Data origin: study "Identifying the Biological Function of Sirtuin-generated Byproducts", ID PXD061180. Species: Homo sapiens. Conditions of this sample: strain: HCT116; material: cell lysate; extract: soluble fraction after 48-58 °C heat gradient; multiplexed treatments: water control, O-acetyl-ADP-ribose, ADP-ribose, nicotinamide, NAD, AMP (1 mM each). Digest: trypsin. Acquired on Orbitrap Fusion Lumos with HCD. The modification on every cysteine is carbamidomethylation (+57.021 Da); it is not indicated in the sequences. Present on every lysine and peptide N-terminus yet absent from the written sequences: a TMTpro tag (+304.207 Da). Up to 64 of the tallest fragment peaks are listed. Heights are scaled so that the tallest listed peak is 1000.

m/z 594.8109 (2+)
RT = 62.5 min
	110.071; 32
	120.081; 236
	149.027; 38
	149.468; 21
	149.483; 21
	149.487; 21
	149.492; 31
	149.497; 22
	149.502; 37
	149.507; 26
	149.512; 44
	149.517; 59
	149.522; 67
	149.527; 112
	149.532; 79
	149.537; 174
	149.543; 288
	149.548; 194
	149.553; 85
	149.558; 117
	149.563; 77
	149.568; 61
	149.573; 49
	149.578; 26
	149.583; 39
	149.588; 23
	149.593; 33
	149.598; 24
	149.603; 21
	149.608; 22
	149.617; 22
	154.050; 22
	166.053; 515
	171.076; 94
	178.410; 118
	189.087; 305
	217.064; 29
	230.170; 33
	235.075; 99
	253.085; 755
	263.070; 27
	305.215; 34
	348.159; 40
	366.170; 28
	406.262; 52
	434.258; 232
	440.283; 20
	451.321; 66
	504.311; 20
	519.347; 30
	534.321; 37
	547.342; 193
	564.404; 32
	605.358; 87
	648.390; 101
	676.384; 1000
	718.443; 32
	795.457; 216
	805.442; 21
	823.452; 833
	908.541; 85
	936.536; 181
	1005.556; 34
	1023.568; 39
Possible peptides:
#1 ELEFLSM(+15.99): secure, 99%
Mods: oxidation on M7; Formula: C47[13C]7H86N8[15N]2O17S; Calculated mass: 1187.6069 Da; Mass error: +0.3 ppm; Intensity explained: 67%; Bond coverage: 6 of 6; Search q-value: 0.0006; Observed mass: 1187.607 Da; Cleavage: one end was not made by the enzyme; Order not shown by the fragments: none
Marked peaks:
- immonium F, 120.081
- y1, 166.053
- y2-CH4SO, 189.087
- y2-H2O, 235.075
- y2, 253.085
- cleaved tag, 305.215
- y3-H2O, 348.159
- y3, 366.170
- a1, 406.262
- b1, 434.258
- a2, 519.347
- b2, 547.342
- a3, 648.390
- b3, 676.384
- a4, 795.457
- b4-H2O, 805.442
- b4, 823.452
- a5, 908.541
- b5, 936.536
- b6-H2O, 1005.556
- b6, 1023.568